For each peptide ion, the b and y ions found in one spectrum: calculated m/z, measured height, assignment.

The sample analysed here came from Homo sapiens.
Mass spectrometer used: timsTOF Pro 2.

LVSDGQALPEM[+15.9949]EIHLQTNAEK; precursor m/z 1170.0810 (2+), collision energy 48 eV
* 562.283 | 87 = y5
* 671.336 | 100 = b7
* 690.342 | 100 = y6
* 803.426 | 67 = y7
* 940.485 | 84 = y8

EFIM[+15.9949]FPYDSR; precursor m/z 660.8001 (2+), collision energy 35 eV
* 262.151 | 51 = y2
* 277.118 | 28 = b2
* 377.178 | 23 = y3
* 537.238 | 23 = b4
* 540.241 | 32 = y4
* 637.294 | 100 = y5
* 684.306 | 25 = b5
* 784.362 | 64 = y6
* 931.398 | 33 = y7
* 1044.482 | 14 = y8
* 1191.550 | 14 = y9

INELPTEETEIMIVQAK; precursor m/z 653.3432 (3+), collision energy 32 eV
* 346.208 | 58 = y3
* 357.177 | 55 = b3
* 445.277 | 52 = y4
* 470.261 | 53 = b4
* 558.361 | 95 = y5
* 567.314 | 42 = b5
* 689.401 | 100 = y6
* 744.884 | 28 = y13^2
* 797.404 | 37 = b7
* 801.426 | 55 = y14^2
* 802.486 | 42 = y7
* 926.447 | 43 = b8
* 931.528 | 25 = y8
* 1027.494 | 31 = b9
* 1156.537 | 41 = b10